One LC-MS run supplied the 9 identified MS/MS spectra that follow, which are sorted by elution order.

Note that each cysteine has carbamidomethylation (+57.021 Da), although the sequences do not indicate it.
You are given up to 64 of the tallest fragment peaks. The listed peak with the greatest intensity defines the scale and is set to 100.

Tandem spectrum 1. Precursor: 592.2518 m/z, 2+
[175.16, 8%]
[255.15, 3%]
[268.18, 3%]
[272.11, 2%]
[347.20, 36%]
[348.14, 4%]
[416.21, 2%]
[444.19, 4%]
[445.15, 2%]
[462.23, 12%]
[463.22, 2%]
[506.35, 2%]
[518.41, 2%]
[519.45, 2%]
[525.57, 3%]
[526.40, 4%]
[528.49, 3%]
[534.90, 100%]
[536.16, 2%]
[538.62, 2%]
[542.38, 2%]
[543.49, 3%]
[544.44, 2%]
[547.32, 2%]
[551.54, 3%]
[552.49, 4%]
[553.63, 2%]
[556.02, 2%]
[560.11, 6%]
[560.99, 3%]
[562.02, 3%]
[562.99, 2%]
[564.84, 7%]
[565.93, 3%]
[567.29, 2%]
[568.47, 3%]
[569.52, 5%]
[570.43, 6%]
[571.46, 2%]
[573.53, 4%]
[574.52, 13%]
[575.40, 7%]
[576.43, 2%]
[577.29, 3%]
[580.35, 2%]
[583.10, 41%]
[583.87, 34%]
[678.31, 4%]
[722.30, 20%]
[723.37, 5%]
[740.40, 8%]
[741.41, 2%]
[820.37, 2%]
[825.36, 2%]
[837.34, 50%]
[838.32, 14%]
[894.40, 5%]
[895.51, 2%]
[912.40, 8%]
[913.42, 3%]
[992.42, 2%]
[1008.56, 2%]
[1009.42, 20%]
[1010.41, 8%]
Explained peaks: 175.16 y1, 347.20 y3, 462.23 y4, 678.31 y6, 825.36 y7, 912.40 y8, 534.90 y9^2, 506.35 b4, 722.30 b6, 837.34 b7, 1009.42 b9, 444.19 y4-H2O, 255.15 b2-NH3, 820.37 b7-NH3, 992.42 b9-NH3, 583.10 prec-H2O^2, 463.22 y4+i, 723.37 b6+i, 838.32 b7+i, 913.42 y8+i, 1010.41 b9+i
Sequence: DRSFSEN[Deamidated]GDR
Match confidence: 99%
Molecular formula: C46H70N16O21
Calculated mass: 1182.4901 Da
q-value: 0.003

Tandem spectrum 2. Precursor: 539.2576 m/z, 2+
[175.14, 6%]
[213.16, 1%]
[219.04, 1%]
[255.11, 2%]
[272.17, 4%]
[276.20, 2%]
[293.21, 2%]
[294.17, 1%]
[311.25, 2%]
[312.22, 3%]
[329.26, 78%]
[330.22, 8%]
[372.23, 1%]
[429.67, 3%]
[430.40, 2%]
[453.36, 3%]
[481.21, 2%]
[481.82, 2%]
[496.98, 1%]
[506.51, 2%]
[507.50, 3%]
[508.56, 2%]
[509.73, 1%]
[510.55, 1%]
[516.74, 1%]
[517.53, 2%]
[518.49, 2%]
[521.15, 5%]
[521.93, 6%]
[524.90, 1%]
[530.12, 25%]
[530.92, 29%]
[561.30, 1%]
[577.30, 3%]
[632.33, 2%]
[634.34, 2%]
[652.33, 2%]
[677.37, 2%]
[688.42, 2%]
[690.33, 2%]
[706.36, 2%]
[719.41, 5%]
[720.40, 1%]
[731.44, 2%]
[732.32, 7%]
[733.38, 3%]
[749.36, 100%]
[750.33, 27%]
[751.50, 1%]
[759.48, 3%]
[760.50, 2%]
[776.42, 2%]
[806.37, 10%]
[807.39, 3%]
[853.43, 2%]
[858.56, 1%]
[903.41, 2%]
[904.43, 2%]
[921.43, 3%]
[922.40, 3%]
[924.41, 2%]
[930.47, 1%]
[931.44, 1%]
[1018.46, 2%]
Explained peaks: 175.14 y1, 329.26 y3, 719.41 y7, 921.43 y9, 577.30 b5, 749.36 b7, 312.22 y3-NH3, 904.43 y9-NH3, 732.32 b7-NH3, 806.37 y8 or b8, 530.12 prec-H2O^2, 720.40 y7+i, 733.38 b7-NH3+i, 750.33 b7+i
Sequence: RDSFAGN[Deamidated]GPR
Match confidence: 99%
Molecular formula: C44H68N16O16
Calculated mass: 1076.4999 Da
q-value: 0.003

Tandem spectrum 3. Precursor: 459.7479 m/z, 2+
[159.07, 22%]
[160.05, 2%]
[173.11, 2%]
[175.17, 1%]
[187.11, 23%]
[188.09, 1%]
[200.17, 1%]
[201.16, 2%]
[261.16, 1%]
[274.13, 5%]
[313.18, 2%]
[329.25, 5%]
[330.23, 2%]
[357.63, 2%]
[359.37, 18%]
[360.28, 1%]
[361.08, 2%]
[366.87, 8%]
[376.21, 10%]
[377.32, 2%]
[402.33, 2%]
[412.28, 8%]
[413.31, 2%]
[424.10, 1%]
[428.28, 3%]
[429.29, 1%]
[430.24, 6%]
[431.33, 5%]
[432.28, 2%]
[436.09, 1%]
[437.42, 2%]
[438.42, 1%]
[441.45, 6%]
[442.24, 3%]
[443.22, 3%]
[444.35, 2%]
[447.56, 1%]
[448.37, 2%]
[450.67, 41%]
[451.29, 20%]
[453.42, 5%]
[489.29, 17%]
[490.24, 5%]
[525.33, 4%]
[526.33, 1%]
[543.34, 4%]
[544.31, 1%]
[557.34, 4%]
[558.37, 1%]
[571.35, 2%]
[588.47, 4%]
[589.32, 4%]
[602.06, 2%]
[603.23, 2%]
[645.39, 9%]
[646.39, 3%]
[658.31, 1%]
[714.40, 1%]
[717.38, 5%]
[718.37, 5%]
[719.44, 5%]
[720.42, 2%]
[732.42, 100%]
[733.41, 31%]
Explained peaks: 376.21 y4, 489.29 y5, 588.47 y6, 645.39 y7, 732.42 y8, 366.87 y8^2, 187.11 b2, 274.13 b3, 430.24 b5, 543.34 b6, 313.18 b4-H2O, 412.28 b5-H2O, 525.33 b6-H2O, 159.07 a2, 402.33 a5, 450.67 prec-H2O^2, 377.32 y4+i, 413.31 b5-H2O+i, 490.24 y5+i, 526.33 b6-H2O+i, 544.31 b6+i, 646.39 y7+i, 733.41 y8+i
Sequence: SVSGVLN[Deamidated]GGK
Match confidence: 99%
Molecular formula: C38H67N11O15
Calculated mass: 917.4818 Da
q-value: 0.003

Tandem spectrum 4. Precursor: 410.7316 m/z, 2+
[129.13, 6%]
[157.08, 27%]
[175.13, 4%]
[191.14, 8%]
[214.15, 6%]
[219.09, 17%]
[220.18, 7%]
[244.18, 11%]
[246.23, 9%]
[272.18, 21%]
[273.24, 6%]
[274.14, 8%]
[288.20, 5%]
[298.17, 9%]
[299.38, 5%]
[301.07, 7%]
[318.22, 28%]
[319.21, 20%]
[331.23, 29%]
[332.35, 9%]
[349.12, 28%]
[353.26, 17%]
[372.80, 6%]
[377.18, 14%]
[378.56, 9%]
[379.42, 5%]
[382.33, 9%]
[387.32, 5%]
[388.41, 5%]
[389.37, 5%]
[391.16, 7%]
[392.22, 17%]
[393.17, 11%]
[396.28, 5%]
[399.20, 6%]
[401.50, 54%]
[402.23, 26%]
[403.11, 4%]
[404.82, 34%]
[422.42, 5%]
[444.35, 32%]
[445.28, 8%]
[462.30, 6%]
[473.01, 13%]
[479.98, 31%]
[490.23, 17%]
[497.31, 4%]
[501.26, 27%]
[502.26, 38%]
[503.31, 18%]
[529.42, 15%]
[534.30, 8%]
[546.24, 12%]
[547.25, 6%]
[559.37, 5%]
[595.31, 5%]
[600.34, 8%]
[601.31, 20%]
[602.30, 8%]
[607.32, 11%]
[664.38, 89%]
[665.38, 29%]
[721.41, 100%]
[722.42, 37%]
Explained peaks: 244.18 y2, 331.23 y3, 444.35 y4, 607.32 y5, 664.38 y6, 721.41 y7, 157.08 b2, 214.15 b3, 377.18 b4, 490.23 b5, 559.37 b6-H2O, 462.30 a5, 401.50 prec-H2O^2, 445.28 y4+i, 665.38 y6+i, 722.42 y7+i
Sequence: VGGYLSPK
Match confidence: 99%
Molecular formula: C38H61N9O11
Calculated mass: 819.4491 Da
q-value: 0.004

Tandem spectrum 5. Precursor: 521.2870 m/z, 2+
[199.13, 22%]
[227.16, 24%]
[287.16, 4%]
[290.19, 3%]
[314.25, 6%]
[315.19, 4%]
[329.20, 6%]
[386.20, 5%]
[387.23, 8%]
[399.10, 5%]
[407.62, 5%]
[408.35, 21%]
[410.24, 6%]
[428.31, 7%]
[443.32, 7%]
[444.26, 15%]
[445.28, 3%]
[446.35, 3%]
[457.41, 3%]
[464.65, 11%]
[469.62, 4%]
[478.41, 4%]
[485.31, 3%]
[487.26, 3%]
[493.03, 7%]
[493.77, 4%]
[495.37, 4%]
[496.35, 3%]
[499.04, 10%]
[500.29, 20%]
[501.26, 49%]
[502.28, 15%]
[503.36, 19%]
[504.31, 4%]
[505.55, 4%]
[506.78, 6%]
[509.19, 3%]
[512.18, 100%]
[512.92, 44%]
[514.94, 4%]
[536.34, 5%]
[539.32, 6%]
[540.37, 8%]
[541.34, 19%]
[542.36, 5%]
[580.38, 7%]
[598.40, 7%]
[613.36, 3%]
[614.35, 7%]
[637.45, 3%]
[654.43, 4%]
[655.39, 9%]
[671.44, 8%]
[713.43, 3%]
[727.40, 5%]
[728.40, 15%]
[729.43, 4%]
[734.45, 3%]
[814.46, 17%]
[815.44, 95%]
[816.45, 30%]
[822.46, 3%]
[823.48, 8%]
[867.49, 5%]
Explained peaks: 290.19 y2, 387.23 y3, 444.26 y4, 501.26 y5, 614.35 y6, 671.44 y7, 728.40 y8, 815.44 y9, 408.35 y9^2, 464.65 y10^2, 227.16 b2, 314.25 b3, 428.31 b5, 541.34 b6, 598.40 b7, 655.39 b8, 867.49 b10, 654.43 y7-NH3, 410.24 b5-H2O, 580.38 b7-H2O, 637.45 b8-H2O, 734.45 b9-H2O, 199.13 a2, 512.18 prec-H2O^2, 445.28 y4+i, 502.28 y5+i, 542.36 b6+i, 729.43 y8+i, 816.45 y9+i
Sequence: LLSGGLGGPN[Deamidated]R
Match confidence: 99%
Molecular formula: C44H76N14O15
Calculated mass: 1040.5615 Da
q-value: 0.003

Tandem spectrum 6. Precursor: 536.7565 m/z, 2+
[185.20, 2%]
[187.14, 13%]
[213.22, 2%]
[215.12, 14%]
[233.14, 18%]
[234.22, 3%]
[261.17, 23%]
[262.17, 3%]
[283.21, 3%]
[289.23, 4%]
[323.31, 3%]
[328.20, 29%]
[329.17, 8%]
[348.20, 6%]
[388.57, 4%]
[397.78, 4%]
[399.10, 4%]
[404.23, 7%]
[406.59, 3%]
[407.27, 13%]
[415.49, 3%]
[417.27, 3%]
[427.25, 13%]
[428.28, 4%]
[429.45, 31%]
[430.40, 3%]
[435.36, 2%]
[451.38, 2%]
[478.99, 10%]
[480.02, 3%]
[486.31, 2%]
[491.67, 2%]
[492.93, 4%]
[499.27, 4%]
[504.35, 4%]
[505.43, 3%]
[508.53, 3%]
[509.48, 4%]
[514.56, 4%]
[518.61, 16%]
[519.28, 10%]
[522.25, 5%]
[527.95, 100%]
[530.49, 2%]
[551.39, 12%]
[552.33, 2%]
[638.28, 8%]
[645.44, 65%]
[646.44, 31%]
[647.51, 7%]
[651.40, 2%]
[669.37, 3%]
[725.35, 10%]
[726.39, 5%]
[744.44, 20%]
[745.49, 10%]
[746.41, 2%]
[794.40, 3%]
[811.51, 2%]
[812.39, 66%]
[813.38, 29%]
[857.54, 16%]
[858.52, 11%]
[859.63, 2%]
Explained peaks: 289.23 y3, 404.23 y4, 551.39 y5, 638.28 y6, 725.35 y7, 812.39 y8, 261.17 b2, 348.20 b3, 435.36 b4, 522.25 b5, 669.37 b6, 215.12 y2-NH3, 794.40 y8-H2O, 417.27 b4-H2O, 504.35 b5-H2O, 651.40 b6-H2O, 233.14 a2, 407.27 a4, 527.95 prec-H2O^2, 552.33 y5+i, 726.39 y7+i, 813.38 y8+i
Sequence: LFSSSFN[Deamidated]GGR
Match confidence: 98%
Molecular formula: C47H69N13O16
Calculated mass: 1071.4985 Da
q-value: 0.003

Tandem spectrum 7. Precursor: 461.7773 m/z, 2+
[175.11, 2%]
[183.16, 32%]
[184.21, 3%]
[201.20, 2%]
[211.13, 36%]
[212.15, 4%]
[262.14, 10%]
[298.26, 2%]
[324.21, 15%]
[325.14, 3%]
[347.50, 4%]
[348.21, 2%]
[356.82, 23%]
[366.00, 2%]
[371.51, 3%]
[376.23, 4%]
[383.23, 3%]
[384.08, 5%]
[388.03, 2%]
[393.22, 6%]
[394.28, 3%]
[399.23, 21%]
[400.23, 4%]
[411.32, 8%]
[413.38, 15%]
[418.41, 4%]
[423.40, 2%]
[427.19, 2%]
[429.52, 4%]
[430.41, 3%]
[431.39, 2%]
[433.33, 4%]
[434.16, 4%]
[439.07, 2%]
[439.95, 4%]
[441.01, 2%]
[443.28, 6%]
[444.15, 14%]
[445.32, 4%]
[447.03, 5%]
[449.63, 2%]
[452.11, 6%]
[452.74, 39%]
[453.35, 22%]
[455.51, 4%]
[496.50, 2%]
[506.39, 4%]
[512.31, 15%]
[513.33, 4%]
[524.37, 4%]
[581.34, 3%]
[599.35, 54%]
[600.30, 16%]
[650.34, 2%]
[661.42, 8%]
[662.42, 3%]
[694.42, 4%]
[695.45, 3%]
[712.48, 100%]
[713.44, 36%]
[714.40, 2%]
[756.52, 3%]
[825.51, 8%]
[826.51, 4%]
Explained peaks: 175.11 y1, 262.14 y2, 399.23 y3, 512.31 y4, 599.35 y5, 712.48 y6, 356.82 y6^2, 825.51 y7, 413.38 y7^2, 211.13 b2, 324.21 b3, 411.32 b4, 524.37 b5, 661.42 b6, 581.34 y5-H2O, 694.42 y6-H2O, 393.22 b4-H2O, 506.39 b5-H2O, 183.16 a2, 383.23 a4, 452.74 prec-H2O^2, 400.23 y3+i, 513.33 y4+i, 600.30 y5+i, 662.42 b6+i, 713.44 y6+i, 826.51 y7+i
Sequence: PLLSLHSR
Match confidence: 99%
Molecular formula: C41H71N13O11
Calculated mass: 921.5396 Da
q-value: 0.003

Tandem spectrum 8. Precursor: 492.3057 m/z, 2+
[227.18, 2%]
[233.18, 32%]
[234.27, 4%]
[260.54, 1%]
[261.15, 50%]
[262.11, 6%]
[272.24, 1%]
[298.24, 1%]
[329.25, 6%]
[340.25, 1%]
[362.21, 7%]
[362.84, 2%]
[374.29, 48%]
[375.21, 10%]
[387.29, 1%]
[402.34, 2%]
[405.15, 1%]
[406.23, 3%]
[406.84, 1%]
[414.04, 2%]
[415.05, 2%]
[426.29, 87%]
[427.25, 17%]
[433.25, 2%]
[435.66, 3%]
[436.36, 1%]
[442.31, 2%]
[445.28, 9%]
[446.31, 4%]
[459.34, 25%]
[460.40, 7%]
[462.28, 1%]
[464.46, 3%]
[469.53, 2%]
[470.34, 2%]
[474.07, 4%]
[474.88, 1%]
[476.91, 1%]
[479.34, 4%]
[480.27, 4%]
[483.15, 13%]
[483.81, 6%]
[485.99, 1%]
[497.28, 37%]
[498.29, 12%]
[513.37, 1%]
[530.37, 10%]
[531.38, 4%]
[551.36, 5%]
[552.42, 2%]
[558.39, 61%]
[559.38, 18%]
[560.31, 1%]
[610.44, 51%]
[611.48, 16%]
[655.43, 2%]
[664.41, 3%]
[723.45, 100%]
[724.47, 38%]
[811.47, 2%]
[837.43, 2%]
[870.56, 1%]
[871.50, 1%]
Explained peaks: 329.25 y3, 426.29 y4, 497.28 y5, 610.44 y6, 723.45 y7, 362.21 y7^2, 261.15 b2, 374.29 b3, 558.39 b5, 479.34 y5-H2O, 233.18 a2, 459.34 a4, 530.37 a5, 483.15 prec-H2O^2, 375.21 b3+i, 427.25 y4+i, 498.29 y5+i, 559.38 b5+i, 611.48 y6+i, 724.47 y7+i
Sequence: LFLLAPGPR
Match confidence: 99%
Molecular formula: C48H78N12O10
Calculated mass: 982.5964 Da
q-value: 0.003

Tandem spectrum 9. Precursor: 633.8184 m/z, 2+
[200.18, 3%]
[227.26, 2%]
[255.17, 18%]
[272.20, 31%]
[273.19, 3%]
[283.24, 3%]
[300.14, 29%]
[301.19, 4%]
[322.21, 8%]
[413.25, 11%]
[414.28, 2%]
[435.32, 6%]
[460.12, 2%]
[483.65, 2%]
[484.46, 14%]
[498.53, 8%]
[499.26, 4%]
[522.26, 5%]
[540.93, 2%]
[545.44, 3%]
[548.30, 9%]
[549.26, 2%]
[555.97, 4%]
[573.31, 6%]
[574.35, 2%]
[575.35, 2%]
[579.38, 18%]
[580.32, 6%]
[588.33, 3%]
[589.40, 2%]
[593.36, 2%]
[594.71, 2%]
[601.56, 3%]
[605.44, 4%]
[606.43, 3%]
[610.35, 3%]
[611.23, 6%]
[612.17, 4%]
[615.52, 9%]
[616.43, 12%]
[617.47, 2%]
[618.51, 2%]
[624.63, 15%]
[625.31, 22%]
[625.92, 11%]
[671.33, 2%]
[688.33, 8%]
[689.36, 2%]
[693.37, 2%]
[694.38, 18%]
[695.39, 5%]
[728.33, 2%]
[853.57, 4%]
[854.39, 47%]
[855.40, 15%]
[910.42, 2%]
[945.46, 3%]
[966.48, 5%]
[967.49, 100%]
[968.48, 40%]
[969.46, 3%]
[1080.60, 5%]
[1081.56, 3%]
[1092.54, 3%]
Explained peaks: 322.21 y2, 435.32 y3, 522.26 y4, 579.38 y5, 694.38 y6, 854.39 y7, 967.49 y8, 484.46 y8^2, 1080.60 y9, 300.14 b2, 413.25 b3, 573.31 b4, 688.33 b5, 945.46 b8, 1092.54 b9, 671.33 b5-NH3, 728.33 b6-NH3, 272.20 a2, 624.63 prec-H2O^2, 414.28 b3+i, 574.35 b4+i, 580.32 y5+i, 689.36 b5+i, 695.39 y6+i, 855.40 y7+i, 968.48 y8+i, 1081.56 y9+i
Sequence: WLLCN[Deamidated]GSLFR
Match confidence: 99%
Molecular formula: C58H87N15O15S
Calculated mass: 1265.6227 Da
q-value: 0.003

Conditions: Conditions of this sample: run type: standard; material: synthetic tryptic peptide pool. Note that the data were acquired on Orbitrap Fusion ETD with CID fragmentation. The fragment scans are low resolution (about ±0.5 m/z). These are synthetic peptides, not a digest.